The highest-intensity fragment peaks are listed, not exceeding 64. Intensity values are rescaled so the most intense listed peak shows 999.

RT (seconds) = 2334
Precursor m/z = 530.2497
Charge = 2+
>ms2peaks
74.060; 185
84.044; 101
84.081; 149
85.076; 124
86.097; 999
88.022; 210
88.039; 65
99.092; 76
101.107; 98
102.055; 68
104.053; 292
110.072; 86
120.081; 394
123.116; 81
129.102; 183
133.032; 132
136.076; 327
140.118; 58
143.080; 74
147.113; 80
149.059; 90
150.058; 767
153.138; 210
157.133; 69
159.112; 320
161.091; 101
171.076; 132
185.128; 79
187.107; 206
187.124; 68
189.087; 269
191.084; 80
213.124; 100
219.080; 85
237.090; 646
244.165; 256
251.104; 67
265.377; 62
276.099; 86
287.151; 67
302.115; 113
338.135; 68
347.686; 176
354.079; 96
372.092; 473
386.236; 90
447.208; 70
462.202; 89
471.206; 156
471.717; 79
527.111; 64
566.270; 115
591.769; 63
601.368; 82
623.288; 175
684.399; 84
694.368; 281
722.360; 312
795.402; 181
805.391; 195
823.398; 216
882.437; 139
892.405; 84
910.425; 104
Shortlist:
1. FRFDGVTSM	0.98
Chemical formula: C47H70N12O14S
Theoretical neutral mass: 1058.4855 Da
Share of listed intensity explained: 38%
Bond coverage: 5 of 8
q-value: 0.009
Protein match: 1,4-alpha-glucan-branching enzyme (GBE1, Q04446)
Ions assigned:
* 150.058 = y1
* 237.090 = y2
* 120.081 = imm(F)
* 722.360 = b6
* 104.053 = imm(M)
* 694.368 = a6
* 823.398 = b7
* 805.391 = b7-H2O
* 74.060 = imm(T)
* 623.288 = b5
* 882.437 = a8
* 566.270 = b4
* 910.425 = b8
* 219.080 = y2-H2O
* 447.208 = b8-NH3^2
* 338.135 = y3
* 287.151 = b2-NH3
* 88.039 = imm(D)

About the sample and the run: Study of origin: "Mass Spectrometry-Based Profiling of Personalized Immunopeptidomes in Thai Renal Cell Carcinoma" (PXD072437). The origin of the sample is Homo sapiens. Immunopeptidomes of renal cell carcinoma tumours from 13 patients were profiled to find tumour-specific HLA class I ligands and neoantigens. Patient exome sequencing gave personalised protein databases. Peptides were identified by database search and de novo sequencing, and each tumour's peptides were fractionated and run as a fraction series. Conditions of this sample: material: kidney tumour tissue; clinical group: renal cell carcinoma; extract: HLA class I immunopeptides (W6/32 immunoprecipitation); fraction: 5. Prep note: protease digestion skipped. Measured on Q Exactive HF.